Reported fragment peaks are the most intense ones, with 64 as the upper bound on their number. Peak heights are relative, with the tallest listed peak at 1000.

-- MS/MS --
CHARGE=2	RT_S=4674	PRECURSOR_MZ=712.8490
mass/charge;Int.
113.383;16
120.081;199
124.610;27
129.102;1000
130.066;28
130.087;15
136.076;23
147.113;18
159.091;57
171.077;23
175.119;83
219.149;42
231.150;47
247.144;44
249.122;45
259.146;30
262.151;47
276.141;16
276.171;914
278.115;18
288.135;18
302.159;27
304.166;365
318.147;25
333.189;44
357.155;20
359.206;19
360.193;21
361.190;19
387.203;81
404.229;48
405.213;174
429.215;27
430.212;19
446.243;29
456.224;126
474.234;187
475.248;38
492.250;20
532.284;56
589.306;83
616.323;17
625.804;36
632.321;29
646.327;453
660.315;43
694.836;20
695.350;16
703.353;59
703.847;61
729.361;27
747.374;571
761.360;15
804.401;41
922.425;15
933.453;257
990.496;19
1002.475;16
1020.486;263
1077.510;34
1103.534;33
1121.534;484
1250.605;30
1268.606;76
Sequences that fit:
1. [Carbamidomethyl]-VFTSWTGGGAAASR (0.80)
Interpreted peaks: Imm-F = 120.081, a1 = 129.102, Imm-W = 159.091, y1 = 175.119, int. FT = 249.122, y2 = 262.151, a2 = 276.171, int. WT = 288.135, b2 = 304.166, y3 = 333.189, b3-H2O = 387.203, y4 = 404.229, b3 = 405.213, b4-H2O = 474.234, b4 = 492.250, y6 = 532.284, y7 = 589.306, y13-H2O++ = 625.804, y8 = 646.327, b5-H2O = 660.315, prec-H2O++ = 703.847, y9-H2O = 729.361, y9 = 747.374, b6-H2O = 761.360, y10 = 933.453, y11-H2O = 1002.475, y11 = 1020.486, y12 = 1121.534, y13 = 1268.606

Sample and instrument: Source species: Homo sapiens. Sample details: material: CD4+ T helper cells (TH0 culture); treatment: UV crosslinking; extract: oligo-dT RNA interactome capture eluate, RNase treated. Digestion enzyme: trypsin. Which instrument and fragmentation? Q Exactive HF and HCD.